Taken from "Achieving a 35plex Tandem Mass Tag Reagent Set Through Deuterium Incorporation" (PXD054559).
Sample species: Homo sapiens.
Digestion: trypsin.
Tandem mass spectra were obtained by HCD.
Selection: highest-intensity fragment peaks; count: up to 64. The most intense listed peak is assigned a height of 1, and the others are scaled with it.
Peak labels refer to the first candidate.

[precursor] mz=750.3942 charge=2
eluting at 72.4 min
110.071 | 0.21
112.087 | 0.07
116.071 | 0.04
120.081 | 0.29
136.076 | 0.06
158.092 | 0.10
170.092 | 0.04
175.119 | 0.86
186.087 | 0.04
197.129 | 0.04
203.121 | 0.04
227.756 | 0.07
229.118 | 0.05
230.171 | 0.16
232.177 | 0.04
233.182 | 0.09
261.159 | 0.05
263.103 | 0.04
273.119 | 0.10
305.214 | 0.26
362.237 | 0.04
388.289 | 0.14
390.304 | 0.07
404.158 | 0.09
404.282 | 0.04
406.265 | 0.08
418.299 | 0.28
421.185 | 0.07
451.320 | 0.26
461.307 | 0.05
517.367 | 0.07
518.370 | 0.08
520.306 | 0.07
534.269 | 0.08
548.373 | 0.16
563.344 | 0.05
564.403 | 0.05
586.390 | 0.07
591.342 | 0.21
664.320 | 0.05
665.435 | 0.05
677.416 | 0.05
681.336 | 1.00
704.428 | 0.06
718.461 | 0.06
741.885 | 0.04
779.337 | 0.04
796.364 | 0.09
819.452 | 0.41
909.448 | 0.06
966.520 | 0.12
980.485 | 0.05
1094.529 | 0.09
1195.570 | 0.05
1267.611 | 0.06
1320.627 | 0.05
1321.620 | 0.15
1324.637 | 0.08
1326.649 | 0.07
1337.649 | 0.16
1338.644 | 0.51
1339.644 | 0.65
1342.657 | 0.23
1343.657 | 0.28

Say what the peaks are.
175.119  y1
421.185  y3
534.269  y4
681.336  y5
796.364  y6
909.448  y7
980.485  y8
1094.529  y9
406.265  b1
520.306  b2
591.342  b3
704.428  b4
819.452  b5
966.520  b6
158.092  y1-NH3
273.119  y2-NH3
404.158  y3-NH3
779.337  y6-NH3
563.344  a3
741.885  p-NH3^2+
186.087  internal NA
229.118  internal ID
261.159  internal FL
263.103  internal DF
112.087  Imm-R-NH3
120.081  Imm-F
305.214  cleaved tag

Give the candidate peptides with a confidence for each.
{"(+304.21)-TNAIDFLMDR": 0.99}

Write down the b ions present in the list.
b1, b2, b3, b4, b5 and b6.

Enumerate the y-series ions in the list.
y1, y3, y4, y5, y6, y7, y8 and y9.

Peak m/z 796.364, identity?
You are looking at y6 at m/z 796.364, which corresponds to the last 6 residues (DFLMDR), charge 1+.